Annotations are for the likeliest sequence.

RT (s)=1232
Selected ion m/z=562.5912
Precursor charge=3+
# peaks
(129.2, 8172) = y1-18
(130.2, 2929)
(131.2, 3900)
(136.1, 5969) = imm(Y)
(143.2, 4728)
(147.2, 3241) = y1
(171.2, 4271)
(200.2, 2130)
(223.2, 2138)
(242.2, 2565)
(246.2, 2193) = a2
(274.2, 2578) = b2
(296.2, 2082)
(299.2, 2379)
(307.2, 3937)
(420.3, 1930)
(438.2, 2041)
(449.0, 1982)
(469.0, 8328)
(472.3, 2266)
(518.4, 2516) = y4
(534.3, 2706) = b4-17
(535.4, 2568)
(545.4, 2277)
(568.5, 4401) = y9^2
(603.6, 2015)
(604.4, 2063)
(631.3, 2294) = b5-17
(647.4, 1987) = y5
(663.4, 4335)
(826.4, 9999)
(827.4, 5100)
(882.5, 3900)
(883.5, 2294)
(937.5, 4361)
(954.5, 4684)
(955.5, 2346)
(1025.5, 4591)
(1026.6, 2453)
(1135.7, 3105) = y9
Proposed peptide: LC(cam)YNPNNYEENKK (0.90)
Molecular formula: C72H108N20O25S | Theoretical neutral mass: 1684.7515 Da | Error: +0.1 ppm | Intensity explained: 28% | Cleavages seen: 5 of 12 | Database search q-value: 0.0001 | Source protein: glutathione transferase (A0A913WU54) | Residues: 68-80 | Measured neutral mass: 1684.752 Da | Residues the ladder does not order: L1-C2, Y3-N4, P5-Y8, E10-K12

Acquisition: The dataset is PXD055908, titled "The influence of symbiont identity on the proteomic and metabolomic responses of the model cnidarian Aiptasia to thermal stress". Sampled organism(s): Exaiptasia diaphana. The sample: material: host tissue fraction (symbionts removed). The digestion used trypsin. Acquisition: HCD on Orbitrap Fusion Lumos. Low-resolution MS/MS; allow 0.5 m/z on fragment masses.